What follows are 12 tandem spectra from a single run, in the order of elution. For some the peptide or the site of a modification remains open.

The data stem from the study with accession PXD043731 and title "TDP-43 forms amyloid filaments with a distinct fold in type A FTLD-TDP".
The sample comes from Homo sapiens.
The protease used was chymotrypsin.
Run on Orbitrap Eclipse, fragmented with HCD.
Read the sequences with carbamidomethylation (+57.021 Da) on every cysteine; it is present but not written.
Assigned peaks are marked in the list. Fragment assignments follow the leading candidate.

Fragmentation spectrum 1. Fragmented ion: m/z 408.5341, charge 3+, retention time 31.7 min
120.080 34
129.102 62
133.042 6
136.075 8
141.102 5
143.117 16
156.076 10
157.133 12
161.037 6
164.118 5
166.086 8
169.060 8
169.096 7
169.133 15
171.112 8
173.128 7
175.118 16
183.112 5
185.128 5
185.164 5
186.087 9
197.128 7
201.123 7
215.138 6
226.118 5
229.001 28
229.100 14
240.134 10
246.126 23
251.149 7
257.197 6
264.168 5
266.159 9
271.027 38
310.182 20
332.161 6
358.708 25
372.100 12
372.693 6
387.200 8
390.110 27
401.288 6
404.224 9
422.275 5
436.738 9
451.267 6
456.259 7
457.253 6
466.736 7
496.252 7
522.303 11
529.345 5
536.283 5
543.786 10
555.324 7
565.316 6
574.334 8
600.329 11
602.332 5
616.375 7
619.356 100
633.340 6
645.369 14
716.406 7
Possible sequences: unidentified

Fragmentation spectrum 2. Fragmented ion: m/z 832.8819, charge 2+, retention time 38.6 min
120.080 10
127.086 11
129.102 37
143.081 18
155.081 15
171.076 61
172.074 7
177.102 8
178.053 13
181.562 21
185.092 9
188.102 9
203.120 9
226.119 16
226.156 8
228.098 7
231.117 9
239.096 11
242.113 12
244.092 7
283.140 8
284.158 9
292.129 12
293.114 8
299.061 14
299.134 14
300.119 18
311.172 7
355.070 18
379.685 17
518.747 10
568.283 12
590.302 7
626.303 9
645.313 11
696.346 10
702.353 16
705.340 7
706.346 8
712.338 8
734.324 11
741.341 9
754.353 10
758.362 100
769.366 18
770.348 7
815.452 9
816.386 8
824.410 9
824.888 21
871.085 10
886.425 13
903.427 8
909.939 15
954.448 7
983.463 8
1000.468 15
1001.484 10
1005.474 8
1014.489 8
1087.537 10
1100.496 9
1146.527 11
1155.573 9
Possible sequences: unidentified

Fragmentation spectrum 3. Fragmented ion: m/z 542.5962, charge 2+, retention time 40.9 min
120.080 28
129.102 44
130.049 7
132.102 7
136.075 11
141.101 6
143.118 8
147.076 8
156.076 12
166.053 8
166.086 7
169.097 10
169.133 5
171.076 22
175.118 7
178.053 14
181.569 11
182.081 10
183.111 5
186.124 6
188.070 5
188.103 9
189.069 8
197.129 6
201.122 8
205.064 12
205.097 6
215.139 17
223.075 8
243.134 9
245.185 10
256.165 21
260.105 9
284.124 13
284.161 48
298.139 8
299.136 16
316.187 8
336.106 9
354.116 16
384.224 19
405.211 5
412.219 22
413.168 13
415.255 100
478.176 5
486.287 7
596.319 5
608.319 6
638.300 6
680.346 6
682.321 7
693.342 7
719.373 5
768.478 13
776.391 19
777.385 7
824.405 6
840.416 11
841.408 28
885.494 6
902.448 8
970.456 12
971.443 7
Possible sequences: not identified

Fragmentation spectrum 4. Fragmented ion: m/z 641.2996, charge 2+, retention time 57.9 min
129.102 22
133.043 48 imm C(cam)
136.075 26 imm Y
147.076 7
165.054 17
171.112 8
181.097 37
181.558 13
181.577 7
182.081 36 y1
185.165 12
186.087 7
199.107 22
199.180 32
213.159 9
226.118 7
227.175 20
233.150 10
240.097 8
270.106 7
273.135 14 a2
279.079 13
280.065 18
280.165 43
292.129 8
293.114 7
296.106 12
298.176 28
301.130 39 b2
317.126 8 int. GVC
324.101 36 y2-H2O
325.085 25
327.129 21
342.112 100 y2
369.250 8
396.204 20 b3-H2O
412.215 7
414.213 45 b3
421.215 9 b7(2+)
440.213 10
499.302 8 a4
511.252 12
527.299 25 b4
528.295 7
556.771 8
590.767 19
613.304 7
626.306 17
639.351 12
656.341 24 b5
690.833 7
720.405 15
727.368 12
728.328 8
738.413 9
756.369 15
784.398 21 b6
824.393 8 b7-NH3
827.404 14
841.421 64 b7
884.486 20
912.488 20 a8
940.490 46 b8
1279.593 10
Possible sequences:
1. HYIIEQGVCY: 99%
Elemental formula: C58H84N14O17S | Intensity explained: 48%

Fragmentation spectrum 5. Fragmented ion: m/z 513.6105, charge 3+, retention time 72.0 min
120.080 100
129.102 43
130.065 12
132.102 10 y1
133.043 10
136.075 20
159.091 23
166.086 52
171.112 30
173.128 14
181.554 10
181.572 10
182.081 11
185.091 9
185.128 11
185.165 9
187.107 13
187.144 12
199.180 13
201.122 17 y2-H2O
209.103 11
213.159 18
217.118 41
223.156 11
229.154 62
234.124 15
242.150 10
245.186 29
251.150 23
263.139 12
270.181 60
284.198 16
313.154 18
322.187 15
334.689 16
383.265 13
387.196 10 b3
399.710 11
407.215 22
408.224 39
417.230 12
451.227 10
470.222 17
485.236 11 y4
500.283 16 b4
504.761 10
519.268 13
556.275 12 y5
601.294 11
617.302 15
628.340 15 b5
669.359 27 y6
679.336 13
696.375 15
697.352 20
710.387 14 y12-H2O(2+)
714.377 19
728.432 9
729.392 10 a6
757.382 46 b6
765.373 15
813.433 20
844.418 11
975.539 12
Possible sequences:
1. TREIQEIIAHESL: 90%
Elemental formula: C66H111N19O23 | Intensity explained: 15%

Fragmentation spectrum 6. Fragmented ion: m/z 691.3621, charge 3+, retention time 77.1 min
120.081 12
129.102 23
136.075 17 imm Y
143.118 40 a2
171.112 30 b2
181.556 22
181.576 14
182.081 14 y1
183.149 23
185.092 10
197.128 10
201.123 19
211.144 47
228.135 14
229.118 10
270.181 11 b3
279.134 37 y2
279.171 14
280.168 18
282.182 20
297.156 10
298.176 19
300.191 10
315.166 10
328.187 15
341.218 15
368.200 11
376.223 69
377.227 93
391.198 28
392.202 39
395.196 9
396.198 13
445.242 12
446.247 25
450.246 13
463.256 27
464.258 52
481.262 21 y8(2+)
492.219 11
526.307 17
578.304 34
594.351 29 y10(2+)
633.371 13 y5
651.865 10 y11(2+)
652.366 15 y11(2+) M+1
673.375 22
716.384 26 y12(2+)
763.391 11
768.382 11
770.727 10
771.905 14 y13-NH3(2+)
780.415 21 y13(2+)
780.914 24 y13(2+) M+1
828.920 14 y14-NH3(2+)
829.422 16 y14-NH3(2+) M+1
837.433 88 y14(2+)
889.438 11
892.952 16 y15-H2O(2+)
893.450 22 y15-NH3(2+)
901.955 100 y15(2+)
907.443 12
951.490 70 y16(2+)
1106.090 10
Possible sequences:
1. GIVENQEDLIGRDVVRPY: 99%
Elemental formula: C90H146N26O30 | Intensity explained: 42%

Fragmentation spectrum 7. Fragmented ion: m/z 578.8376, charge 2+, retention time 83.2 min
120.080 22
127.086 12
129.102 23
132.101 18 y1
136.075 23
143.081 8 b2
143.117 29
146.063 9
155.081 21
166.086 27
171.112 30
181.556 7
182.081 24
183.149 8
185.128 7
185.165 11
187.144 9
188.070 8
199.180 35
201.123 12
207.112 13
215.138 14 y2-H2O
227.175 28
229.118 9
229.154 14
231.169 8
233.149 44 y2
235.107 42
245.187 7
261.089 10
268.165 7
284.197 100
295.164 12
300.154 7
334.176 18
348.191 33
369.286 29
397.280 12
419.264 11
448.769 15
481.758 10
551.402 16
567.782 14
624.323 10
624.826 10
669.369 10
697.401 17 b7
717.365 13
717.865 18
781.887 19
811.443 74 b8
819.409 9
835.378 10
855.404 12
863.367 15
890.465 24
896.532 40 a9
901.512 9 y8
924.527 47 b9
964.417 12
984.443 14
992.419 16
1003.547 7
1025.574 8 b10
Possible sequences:
1. AALGRLDNITL: 95%
Elemental formula: C50H89N15O16 | Intensity explained: 23%

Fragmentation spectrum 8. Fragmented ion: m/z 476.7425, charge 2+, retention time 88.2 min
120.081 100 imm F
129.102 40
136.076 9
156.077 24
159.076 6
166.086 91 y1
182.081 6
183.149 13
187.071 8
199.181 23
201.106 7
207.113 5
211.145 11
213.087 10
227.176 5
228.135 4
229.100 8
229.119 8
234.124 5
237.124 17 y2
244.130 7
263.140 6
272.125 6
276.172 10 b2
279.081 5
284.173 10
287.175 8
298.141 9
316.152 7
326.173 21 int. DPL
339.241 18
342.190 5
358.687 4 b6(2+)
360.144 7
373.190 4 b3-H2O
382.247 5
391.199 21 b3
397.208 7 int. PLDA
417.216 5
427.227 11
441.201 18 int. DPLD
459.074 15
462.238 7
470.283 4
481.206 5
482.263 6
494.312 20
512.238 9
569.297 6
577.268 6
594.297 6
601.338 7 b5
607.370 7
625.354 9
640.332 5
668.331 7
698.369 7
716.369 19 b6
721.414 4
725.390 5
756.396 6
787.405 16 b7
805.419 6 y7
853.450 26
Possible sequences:
1. FKDPLDAF: 90%
Elemental formula: C46H65N9O13 | Intensity explained: 42%

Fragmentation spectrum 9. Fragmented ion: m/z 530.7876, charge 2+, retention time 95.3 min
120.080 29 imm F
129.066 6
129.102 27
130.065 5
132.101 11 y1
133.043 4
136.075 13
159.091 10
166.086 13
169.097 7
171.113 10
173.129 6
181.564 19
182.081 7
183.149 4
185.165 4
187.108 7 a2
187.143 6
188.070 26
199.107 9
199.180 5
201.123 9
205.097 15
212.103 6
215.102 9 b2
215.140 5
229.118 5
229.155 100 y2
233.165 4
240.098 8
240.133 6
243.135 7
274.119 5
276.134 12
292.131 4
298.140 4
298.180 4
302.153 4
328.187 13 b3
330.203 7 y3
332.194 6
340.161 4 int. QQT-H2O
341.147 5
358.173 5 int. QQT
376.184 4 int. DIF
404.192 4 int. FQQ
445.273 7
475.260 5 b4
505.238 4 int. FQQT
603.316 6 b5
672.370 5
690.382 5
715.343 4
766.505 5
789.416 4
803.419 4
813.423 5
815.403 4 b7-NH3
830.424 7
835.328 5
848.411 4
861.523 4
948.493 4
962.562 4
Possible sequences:
1. VDIFQQTPL: 95%
Elemental formula: C49H77N11O15 | Intensity explained: 38%

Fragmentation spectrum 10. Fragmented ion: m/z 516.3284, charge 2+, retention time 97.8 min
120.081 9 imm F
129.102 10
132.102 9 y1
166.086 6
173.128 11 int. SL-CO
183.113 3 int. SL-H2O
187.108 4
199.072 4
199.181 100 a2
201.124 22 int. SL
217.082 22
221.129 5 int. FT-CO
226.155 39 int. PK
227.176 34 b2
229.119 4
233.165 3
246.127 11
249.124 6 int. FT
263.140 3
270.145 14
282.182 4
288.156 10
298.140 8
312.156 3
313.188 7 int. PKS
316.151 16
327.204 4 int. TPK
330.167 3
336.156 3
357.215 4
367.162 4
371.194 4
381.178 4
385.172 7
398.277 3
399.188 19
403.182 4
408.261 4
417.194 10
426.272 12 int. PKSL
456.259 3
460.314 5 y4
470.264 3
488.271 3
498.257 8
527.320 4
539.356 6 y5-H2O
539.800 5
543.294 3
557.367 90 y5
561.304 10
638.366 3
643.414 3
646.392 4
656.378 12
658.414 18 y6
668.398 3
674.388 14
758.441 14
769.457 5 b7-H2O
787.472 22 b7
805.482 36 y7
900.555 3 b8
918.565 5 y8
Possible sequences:
1. IIFTPKSLL: 99%
Elemental formula: C51H86N10O12 | Intensity explained: 61%

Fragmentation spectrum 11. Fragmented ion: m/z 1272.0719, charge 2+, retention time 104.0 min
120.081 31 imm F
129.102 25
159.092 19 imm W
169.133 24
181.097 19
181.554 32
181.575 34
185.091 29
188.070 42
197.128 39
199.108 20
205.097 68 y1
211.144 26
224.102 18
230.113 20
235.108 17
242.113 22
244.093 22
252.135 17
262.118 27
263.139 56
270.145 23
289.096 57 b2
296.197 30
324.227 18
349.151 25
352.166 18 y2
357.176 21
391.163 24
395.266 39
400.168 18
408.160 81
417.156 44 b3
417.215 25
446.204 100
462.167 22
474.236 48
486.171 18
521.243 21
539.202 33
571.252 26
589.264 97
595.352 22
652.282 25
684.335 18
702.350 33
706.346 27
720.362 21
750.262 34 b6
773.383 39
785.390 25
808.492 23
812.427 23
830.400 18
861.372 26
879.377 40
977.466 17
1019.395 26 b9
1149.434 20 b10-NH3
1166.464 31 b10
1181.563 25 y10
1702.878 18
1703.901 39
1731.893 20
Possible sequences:
1. CQQSMDPTAFPVPTFQDLAGFW: 90%
Elemental formula: C116H163N27O34S2 | Intensity explained: 19%

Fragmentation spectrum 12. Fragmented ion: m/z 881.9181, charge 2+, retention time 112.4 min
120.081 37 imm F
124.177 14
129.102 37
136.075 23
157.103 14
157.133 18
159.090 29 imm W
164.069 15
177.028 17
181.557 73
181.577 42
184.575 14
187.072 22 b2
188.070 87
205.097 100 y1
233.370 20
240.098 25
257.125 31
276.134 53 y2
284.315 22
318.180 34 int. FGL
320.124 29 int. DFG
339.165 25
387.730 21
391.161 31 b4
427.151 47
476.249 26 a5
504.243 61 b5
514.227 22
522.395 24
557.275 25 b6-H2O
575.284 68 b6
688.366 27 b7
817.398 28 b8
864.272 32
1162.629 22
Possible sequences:
1. ADFGLAIEVEGEQQAW: 99%
Elemental formula: C79H115N19O27 | Intensity explained: 47%